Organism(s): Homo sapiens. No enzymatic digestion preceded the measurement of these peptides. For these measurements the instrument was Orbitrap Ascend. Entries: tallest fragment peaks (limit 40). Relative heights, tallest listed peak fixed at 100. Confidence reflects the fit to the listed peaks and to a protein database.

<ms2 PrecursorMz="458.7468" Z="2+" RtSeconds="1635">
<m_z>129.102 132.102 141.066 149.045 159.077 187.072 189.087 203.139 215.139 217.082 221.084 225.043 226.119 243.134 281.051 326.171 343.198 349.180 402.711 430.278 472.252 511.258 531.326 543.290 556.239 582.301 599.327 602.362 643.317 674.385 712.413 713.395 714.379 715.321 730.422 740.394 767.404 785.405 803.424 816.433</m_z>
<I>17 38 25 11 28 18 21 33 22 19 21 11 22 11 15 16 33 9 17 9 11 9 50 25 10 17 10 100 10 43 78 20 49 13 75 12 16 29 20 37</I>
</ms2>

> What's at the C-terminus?
It is leucine or isoleucine (L/I).

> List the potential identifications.
- GEQATRAAL: confident

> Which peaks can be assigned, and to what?
  132.102 y1
  159.077 a2
  187.072 b2
  203.139 y2
  430.278 y4
  531.326 y5
  602.362 y6
  643.317 b6
  712.413 y7-H2O
  713.395 y7-NH3
  730.422 y7

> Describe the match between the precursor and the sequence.
m/z (calc) = 458.7460; error = +1.8 ppm.

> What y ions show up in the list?
y1, y2, y4, y5, y6 and y7.

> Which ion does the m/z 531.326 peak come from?
m/z: 531.326 | Ion: y5 | Description: the last 5 residues (TRAAL), charge 1+